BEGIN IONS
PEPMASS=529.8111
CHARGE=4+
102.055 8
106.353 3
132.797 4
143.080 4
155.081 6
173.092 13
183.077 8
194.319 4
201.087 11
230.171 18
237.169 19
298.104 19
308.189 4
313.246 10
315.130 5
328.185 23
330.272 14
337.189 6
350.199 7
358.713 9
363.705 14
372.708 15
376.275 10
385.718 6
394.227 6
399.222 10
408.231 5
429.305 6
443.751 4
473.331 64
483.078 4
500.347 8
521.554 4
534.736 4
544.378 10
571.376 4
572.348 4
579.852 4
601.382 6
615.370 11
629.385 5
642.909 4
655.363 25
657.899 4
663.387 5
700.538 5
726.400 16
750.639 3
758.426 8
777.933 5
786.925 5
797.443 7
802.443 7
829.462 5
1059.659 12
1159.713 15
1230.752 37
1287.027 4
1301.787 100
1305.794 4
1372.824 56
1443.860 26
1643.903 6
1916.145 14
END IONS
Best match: EADK[+229.1629]AAAAK[+229.1629]EEAPK[+229.1629]
Conf.: firm, 99%
Modified residues: a TMT 6/10/11-plex tag on K4, a TMT 6/10/11-plex tag on K9 and a TMT 6/10/11-plex tag on K14; Elemental formula: C84[13C]12H161N20[15N]3O29; Theoretical neutral mass: 2115.2144 Da; Precursor error: +0.4 ppm; Share of listed intensity explained: 78%; Protein match: Brain acid soluble protein 1 (Basp1, Q91XV3); Position in protein: 73-86; Order not shown by the fragments: E1-A2, D3-K4
Ion assignments:
y1 376.275
y2 473.331
y2²⁺ 237.169
y5 802.443
y6 1159.713
y7 1230.752
y8 1301.787
y9 1372.824
y10 1443.860
y12 1916.145
b2 201.087
b4²⁺ 337.189
b5²⁺ 372.708
b6²⁺ 408.231
b7²⁺ 443.751
b9²⁺ 657.899
b11²⁺ 786.925
b12 1643.903
b2-H2O 183.077
b3-H2O 298.104
b4-H2O 655.363
b4-H2O²⁺ 328.185
b5-H2O 726.400
b5-H2O²⁺ 363.705
b6-H2O 797.443
b6-H2O²⁺ 399.222
b11-H2O²⁺ 777.933
a1 102.055
a2 173.092
internal-AA 143.080
internal-K[+229.1629]A 429.305
internal-K[+229.1629]AAA 571.376
internal-ADK[+229.1629]A 615.370
internal-AAK[+229.1629]E 629.385
intact tag 230.171

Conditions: Taxonomy: Mus musculus. The sample: material: brain myelin; mixed conditions: wild type and FA2H knockout at 6, 13 and 17 months. The digestion used trypsin. Instrument used: LTQ Orbitrap Velos. Peaks come from MaxQuant's processed lists, in which most multiply charged fragments are given as 1+.